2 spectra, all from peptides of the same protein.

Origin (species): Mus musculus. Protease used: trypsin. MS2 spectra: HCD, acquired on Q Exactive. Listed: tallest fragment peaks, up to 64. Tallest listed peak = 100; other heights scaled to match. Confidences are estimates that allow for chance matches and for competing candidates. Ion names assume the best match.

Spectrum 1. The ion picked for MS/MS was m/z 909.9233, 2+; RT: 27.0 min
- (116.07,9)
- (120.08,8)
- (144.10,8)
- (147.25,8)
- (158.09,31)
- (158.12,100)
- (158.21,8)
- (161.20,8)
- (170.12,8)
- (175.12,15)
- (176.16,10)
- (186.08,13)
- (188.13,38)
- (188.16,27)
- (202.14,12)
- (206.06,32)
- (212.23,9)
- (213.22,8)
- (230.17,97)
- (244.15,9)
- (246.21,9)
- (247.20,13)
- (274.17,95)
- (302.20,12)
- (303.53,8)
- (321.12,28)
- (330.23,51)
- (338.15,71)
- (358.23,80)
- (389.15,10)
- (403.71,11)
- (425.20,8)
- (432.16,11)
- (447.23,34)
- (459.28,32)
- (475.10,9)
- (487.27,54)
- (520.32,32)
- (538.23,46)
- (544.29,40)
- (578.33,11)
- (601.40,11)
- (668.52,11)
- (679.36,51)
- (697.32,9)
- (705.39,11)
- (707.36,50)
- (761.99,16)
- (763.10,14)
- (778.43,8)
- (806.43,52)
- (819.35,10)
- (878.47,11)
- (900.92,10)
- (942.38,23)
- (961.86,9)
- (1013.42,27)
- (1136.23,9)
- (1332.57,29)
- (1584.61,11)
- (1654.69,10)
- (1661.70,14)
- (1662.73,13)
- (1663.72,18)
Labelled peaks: 175.12 = y1 +R, 338.15 = y2 +M(diox), 538.23 = y4 +AE, 942.38 = y8, 1013.42 = y9 +A, 1332.57 = y12 +GYV, 358.23 = b1 +(tmt)-Q, 487.27 = b2 +E, 544.29 = b3 +G, 707.36 = b4 +Y, 806.43 = b5 +V, 158.09 = y1-NH3, 321.12 = y2-NH3, 330.23 = a1, 459.28 = a2, 679.36 = a4, 778.43 = a5, 900.92 = parent-H2O^2, 230.17 = intact tag
Possible identities:
1. (tmt)-QEGYVASSTEAEM(diox)R (prob. 0.90)

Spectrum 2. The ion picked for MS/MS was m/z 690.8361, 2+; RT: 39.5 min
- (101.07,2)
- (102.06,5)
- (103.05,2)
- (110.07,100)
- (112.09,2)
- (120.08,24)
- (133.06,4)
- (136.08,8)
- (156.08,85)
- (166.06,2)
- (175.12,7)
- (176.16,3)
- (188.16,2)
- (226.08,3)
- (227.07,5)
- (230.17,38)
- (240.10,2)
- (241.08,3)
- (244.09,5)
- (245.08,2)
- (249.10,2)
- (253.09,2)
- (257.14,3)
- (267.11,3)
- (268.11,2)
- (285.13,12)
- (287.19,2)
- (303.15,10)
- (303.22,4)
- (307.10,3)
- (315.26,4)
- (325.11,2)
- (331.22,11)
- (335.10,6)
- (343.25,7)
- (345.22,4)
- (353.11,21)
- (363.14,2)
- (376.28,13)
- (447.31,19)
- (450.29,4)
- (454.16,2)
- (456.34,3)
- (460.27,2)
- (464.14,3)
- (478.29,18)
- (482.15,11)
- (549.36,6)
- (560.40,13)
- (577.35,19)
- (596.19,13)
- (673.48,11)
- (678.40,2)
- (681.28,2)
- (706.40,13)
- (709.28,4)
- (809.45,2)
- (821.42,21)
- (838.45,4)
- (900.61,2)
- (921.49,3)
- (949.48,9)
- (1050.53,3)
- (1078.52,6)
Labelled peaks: 156.08 = y1 +H, 303.15 = y2 +F, 331.22 = b1 +(tmt)-T, 478.29 = b2 +F, 577.35 = b3 +V, 706.40 = b4 +E, 821.42 = b5 +D, 949.48 = b6 +Q, 1078.52 = b7 +E, 285.13 = y2-H2O, 460.27 = b2-H2O, 303.22 = a1, 450.29 = a2, 549.36 = a3, 678.40 = a4, 921.49 = a6, 1050.53 = a7, 227.07 = int ED-H2O, 244.09 = int DQ, 245.08 = int ED, 101.07 = immonium Q, 102.06 = immonium E, 110.07 = immonium H, 120.08 = immonium F, 230.17 = intact tag
Possible identities:
1. (tmt)-TFVEDQEFH (prob. 0.99)

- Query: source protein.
  Titin (Ttn, A2ASS6).